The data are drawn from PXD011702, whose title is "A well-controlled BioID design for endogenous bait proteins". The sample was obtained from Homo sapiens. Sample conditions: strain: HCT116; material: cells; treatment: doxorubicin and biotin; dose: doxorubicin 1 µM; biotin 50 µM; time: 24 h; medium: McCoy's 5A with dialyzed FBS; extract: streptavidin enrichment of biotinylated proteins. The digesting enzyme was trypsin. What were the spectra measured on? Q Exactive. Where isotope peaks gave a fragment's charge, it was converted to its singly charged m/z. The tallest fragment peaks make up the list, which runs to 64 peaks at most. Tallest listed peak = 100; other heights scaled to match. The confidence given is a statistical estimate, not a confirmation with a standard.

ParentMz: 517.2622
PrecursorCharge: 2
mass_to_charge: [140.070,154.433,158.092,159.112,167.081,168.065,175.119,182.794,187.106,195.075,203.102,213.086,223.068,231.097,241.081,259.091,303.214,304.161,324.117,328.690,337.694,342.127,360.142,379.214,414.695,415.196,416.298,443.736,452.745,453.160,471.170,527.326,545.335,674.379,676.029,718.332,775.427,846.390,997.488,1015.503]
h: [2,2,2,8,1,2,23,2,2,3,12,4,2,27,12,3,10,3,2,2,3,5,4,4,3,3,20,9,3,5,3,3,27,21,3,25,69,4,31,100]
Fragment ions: 775.427: y6; 545.335: y4; 231.097: a2; 175.119: y1; 674.379: y5; 416.298: y3; 241.081: b2-H2O; 303.214: y2; 443.736: y7-H2O(2+); 342.127: b3-H2O; 379.214: y6-H2O(2+); 360.142: b3; 259.091: b2; 471.170: b4-H2O; 452.745: y7(2+); 527.326: y4-H2O; 337.694: y5(2+); 158.092: y1-NH3; 328.690: y5-H2O(2+)
Proposed sequence: EETEELKR [secure]
Mods: none; Chemical formula: C42H72N12O18; Monoisotopic mass: 1032.5088 Da; Matched intensity: 53%; Cleavages seen: 7 of 7; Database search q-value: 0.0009; Source protein: X-ray repair cross-complementing protein 6 (XRCC6, P12956); Location: 332-339; Measured neutral mass: 1032.510 Da; Order not fixed by the main ion series: none